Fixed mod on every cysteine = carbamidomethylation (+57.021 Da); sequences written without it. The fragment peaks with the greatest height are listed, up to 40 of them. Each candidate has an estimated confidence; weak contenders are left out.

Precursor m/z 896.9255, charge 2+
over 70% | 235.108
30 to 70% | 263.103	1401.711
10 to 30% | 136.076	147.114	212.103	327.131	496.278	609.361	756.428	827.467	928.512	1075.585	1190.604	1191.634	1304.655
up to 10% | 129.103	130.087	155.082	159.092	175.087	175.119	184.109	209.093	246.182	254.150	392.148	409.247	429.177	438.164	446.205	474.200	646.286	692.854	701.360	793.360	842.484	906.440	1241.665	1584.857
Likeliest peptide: DFEPNDFTAFISYVK - 99%
Modifications: none
Formula: C85H117N17O26
Calculated mass: 1791.8356 Da
Mass error: +0.5 ppm
Intensity explained: 85%
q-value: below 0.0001
Source protein: Uncharacterized protein UPF0065 (Pden_4404, A1BAC4)
Position in protein: 131-145
Taxon: Paracoccus denitrificans
Peak identities: {"y1-H2O": 129.103, "y1-NH3": 130.087, "Y immonium": 136.076, "y1": 147.114, "int(PN-CO)": 184.109, "int(PN)": 212.103, "a2": 235.108, "y2": 246.182, "b2": 263.103, "int(PND)": 327.131, "b3": 392.148, "y3": 409.247, "int(PNDF)": 474.200, "y4": 496.278, "y5": 609.361, "int(PNDFTA)": 646.286, "y12-NH3²⁺": 692.854, "y12²⁺": 701.360, "y6": 756.428, "y7": 827.467, "y8": 928.512, "y9": 1075.585, "y10": 1190.604, "y11": 1304.655, "y12": 1401.711}

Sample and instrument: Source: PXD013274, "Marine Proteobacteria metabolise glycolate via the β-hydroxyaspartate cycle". Source organism: Paracoccus denitrificans PD1222. The study asks how marine Proteobacteria assimilate glyoxylate derived from glycolate, and proposes the β-hydroxyaspartate cycle. The proteome of Paracoccus denitrificans grown on glycolate was compared with growth on succinate, with four replicate cultures per carbon source. Mid-exponential cells in minimal medium with succinate or glycolate; SDS lysis with heat and sonication, TCEP reduction, iodoacetamide alkylation, SP3 cleanup, trypsin digestion, C18 desalting; LC-MS/MS on Q Exactive. The proteins had been digested by trypsin. The data come from Q Exactive.